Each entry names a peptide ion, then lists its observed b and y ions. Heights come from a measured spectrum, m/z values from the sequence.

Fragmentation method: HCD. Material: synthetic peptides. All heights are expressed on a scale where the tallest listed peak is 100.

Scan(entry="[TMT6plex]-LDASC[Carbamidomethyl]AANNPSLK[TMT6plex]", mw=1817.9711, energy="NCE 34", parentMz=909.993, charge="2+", ions=[(343.25, 15, "b1"), (376.28, 64, "y1"), (458.28, 74, "b2"), (489.36, 18, "y2"), (529.32, 22, "b3"), (576.39, 5, "y3"), (616.35, 9, "b4"), (673.44, 100, "y4"), (776.38, 25, "b5"), (787.49, 19, "y5"), (847.42, 33, "b6"), (918.46, 28, "b7"), (972.57, 8, "y7"), (1032.50, 39, "b8"), (1043.60, 8, "y8"), (1146.54, 42, "b9"), (1203.64, 8, "y9"), (1361.70, 16, "y11"), (1476.73, 6, "y12")])

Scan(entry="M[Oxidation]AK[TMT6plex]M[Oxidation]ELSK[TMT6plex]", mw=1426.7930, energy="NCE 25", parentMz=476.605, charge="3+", ions=[(219.08, 10, "b2"), (288.67, 14, "b3²⁺"), (362.19, 14, "b4²⁺"), (376.28, 19, "y1"), (426.71, 34, "b5²⁺"), (463.31, 100, "y2"), (483.25, 23, "b6²⁺"), (526.77, 3, "b7²⁺"), (576.39, 39, "y3"), (605.37, 19, "y6²⁺"), (640.89, 4, "y7²⁺"), (705.43, 18, "y4"), (852.47, 7, "y5")])

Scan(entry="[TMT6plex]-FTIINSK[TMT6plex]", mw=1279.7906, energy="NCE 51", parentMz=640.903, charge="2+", ions=[(376.28, 16, "y1"), (377.24, 100, "b1"), (463.31, 14, "y2"), (478.29, 90, "b2"), (577.35, 11, "y3"), (591.37, 16, "b3"), (690.43, 5, "y4"), (704.45, 3, "b4"), (818.50, 1, "b5")])

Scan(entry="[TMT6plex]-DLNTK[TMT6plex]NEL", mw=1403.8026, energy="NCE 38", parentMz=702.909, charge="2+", ions=[(345.20, 100, "b1"), (458.28, 28, "b2"), (515.82, 29, "b5²⁺"), (572.32, 37, "b3"), (572.84, 36, "b6²⁺"), (637.36, 69, "b7²⁺"), (673.37, 20, "b4"), (732.45, 16, "y4"), (833.49, 15, "y5"), (947.54, 19, "y6"), (1060.62, 23, "y7")])

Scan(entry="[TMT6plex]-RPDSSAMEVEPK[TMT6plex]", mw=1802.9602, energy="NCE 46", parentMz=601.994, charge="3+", ions=[(193.64, 2, "b1²⁺"), (237.17, 12, "y2²⁺"), (299.68, 47, "b3²⁺"), (343.20, 6, "b4²⁺"), (376.28, 57, "y1"), (386.27, 16, "b1"), (386.71, 20, "b5²⁺"), (422.23, 28, "b6²⁺"), (473.33, 100, "y2"), (487.75, 18, "b7²⁺"), (552.27, 23, "b8²⁺"), (598.35, 18, "b3"), (601.81, 2, "b9²⁺"), (602.37, 7, "y3"), (685.38, 2, "b4"), (701.44, 4, "y4"), (772.42, 8, "b5"), (830.48, 2, "y5"), (843.45, 19, "b6"), (974.49, 10, "b7"), (1103.54, 13, "b8")])

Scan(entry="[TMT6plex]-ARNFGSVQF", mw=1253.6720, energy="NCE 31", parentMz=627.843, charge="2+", ions=[(166.09, 9, "y1"), (294.14, 9, "y2"), (301.21, 1, "b1"), (359.71, 2, "b4²⁺"), (388.22, 2, "b5²⁺"), (393.21, 1, "y3"), (431.74, 15, "b6²⁺"), (457.31, 2, "b2"), (481.27, 20, "b7²⁺"), (545.30, 100, "b8²⁺"), (718.42, 2, "b4"), (775.44, 2, "b5"), (862.47, 14, "b6"), (954.48, 2, "y8"), (961.54, 32, "b7"), (1089.60, 7, "b8")])

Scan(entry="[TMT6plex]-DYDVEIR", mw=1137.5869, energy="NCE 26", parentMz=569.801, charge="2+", ions=[(175.12, 22, "y1"), (288.20, 99, "y2"), (345.20, 8, "b1"), (417.25, 1, "y3"), (508.26, 2, "b2"), (516.31, 51, "y4"), (623.29, 62, "b3"), (631.34, 1, "y5"), (722.36, 12, "b4"), (794.40, 9, "y6"), (851.40, 100, "b5"), (964.48, 14, "b6")])

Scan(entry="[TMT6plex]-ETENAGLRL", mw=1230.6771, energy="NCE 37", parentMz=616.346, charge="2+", ions=[(132.10, 4, "y1"), (288.20, 9, "y2"), (359.21, 30, "b1"), (401.29, 2, "y3"), (458.31, 4, "y4"), (460.26, 12, "b2"), (529.35, 8, "y5"), (550.80, 33, "b8²⁺"), (589.30, 29, "b3"), (643.39, 28, "y6"), (703.35, 47, "b4"), (772.43, 10, "y7"), (774.38, 32, "b5"), (831.40, 100, "b6"), (873.48, 43, "y8"), (944.49, 28, "b7")])

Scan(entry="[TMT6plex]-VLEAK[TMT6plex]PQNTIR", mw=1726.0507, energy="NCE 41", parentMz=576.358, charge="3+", ions=[(175.12, 100, "y1"), (288.20, 14, "y2"), (329.24, 52, "b1"), (389.25, 5, "y3"), (442.32, 23, "b2"), (500.33, 100, "b5²⁺"), (503.29, 9, "y4"), (571.37, 38, "b3"), (578.85, 19, "y8²⁺"), (612.89, 17, "b7²⁺"), (631.35, 5, "y5"), (642.40, 18, "b4"), (669.91, 28, "b8²⁺"), (699.92, 23, "y10²⁺"), (720.43, 8, "b9²⁺"), (728.40, 57, "y6"), (1156.70, 5, "y8"), (1285.74, 4, "y9"), (1398.83, 7, "y10")])

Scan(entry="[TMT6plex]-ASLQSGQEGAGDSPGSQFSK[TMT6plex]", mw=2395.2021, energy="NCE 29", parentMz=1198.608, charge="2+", ions=[(301.21, 11, "b1"), (376.28, 18, "y1"), (388.24, 13, "b2"), (463.31, 20, "y2"), (501.32, 17, "b3"), (610.38, 16, "y3"), (629.38, 29, "b4"), (716.41, 17, "b5"), (738.43, 9, "y4"), (773.44, 7, "b6"), (825.47, 7, "y5"), (882.49, 5, "y6"), (901.49, 18, "b7"), (979.54, 47, "y7"), (1030.54, 32, "b8"), (1066.57, 100, "y8"), (1087.56, 10, "b9"), (1158.60, 19, "b10"), (1181.60, 9, "y9"), (1215.62, 7, "b11"), (1238.62, 23, "y10"), (1309.66, 7, "y11"), (1330.64, 94, "b12"), (1366.68, 30, "y12"), (1417.68, 25, "b13"), (1495.72, 11, "y13"), (1571.75, 2, "b15"), (1623.78, 3, "y14"), (1658.78, 2, "b16"), (1680.80, 9, "y15"), (1767.83, 13, "y16"), (1786.84, 5, "b17"), (1895.89, 4, "y17")])

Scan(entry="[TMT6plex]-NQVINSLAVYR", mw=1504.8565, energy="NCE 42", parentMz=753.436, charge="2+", ions=[(175.12, 79, "y1"), (338.18, 19, "y2"), (344.21, 61, "b1"), (437.25, 11, "y3"), (472.27, 100, "b2"), (508.29, 13, "y4"), (571.34, 78, "b3"), (621.37, 11, "y5"), (684.42, 39, "b4"), (708.40, 11, "y6"), (798.47, 29, "b5"), (822.45, 14, "y7"), (885.50, 35, "b6"), (935.53, 18, "y8"), (998.58, 14, "b7"), (1034.60, 12, "y9"), (1069.62, 12, "b8"), (1162.66, 7, "y10"), (1168.69, 2, "b9")])

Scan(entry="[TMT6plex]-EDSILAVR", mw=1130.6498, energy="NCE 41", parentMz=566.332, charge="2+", ions=[(175.12, 100, "y1"), (274.19, 9, "y2"), (345.22, 8, "y3"), (359.21, 14, "b1"), (458.31, 7, "y4"), (474.24, 39, "b2"), (561.27, 68, "b3"), (571.39, 5, "y5"), (658.42, 56, "y6"), (674.36, 91, "b4"), (773.45, 19, "y7"), (787.44, 62, "b5"), (858.48, 35, "b6")])

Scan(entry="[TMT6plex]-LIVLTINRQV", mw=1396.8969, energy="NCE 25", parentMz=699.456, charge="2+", ions=[(246.14, 9, "y2"), (343.25, 100, "b1"), (402.25, 6, "y3"), (456.34, 71, "b2"), (516.29, 14, "y4"), (555.41, 45, "b3"), (576.89, 99, "b8²⁺"), (629.37, 14, "y5"), (640.92, 75, "b9²⁺"), (668.49, 33, "b4"), (730.42, 40, "y6"), (769.54, 22, "b5"), (843.50, 39, "y7"), (882.62, 12, "b6"), (942.57, 47, "y8"), (1055.66, 44, "y9")])

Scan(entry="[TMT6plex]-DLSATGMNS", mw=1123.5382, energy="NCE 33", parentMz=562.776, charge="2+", ions=[(106.05, 2, "y1"), (220.09, 21, "y2"), (345.20, 8, "b1"), (351.13, 2, "y3"), (458.28, 8, "b2"), (545.31, 24, "b3"), (616.35, 26, "b4"), (717.40, 25, "b5"), (774.42, 100, "b6"), (905.46, 37, "b7")])